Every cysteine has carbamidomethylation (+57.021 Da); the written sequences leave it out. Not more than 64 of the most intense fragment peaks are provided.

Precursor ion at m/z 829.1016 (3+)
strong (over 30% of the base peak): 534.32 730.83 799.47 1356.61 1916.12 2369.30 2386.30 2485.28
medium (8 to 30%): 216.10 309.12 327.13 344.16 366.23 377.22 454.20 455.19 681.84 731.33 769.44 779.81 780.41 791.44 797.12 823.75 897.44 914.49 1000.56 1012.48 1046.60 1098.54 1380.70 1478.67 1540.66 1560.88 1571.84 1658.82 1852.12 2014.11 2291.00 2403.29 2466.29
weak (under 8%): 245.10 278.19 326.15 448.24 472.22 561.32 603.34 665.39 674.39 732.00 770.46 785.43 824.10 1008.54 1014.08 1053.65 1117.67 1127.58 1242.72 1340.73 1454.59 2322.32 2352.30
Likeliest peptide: QSQQPM(+15.99)K(+4.03)PISPVK(+4.03)DPVS(+79.97)PASQK(+4.03) (confidence 99%)
Modified residues: oxidation on M6, a SILAC label on K7, a SILAC label on K13, phosphorylation on S17 and a SILAC label on K22
Calculated monoisotopic mass: 2484.2837 Da
Mass error: -0.3 ppm
Matched intensity: 35%
Backbone bonds with an ion: 8 of 21
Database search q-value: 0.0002
Measured neutral mass: 2484.283 Da
Order taken from the database: Q1-S2, P5-S10, P11-K13, P15-S17, P18-A19, S20-K22
Assigned peaks: {"216.10": "b2", "326.15": "b3-H2O", "327.13": "b3-NH3", "344.16": "b3", "366.23": "y3", "377.22": "internal PM(+15.99)K(+4.03)", "454.20": "b4-H2O", "455.19": "b4-NH3", "472.22": "b4", "534.32": "y5", "603.34": "y6-H3PO4", "665.39": "y13-H3PO4(2+)", "674.39": "internal PM(+15.99)K(+4.03)PIS", "770.46": "y15-H3PO4(2+)", "799.47": "y8-H3PO4", "897.44": "y8", "914.49": "y9-H3PO4", "1012.48": "y9", "1046.60": "y10-H3PO4", "1127.58": "b10-H2O", "1242.72": "y12-H3PO4", "1340.73": "y12", "1571.84": "b14-NH3", "1916.12": "y18-H3PO4", "2014.11": "y18"}

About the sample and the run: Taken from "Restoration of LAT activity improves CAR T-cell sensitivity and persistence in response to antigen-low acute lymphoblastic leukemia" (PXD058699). Sampled organism(s): Homo sapiens. Protease for the digest: trypsin. The peptides were measured on Q Exactive HF-X. Charge deconvolution was applied to those fragments whose charge was readable.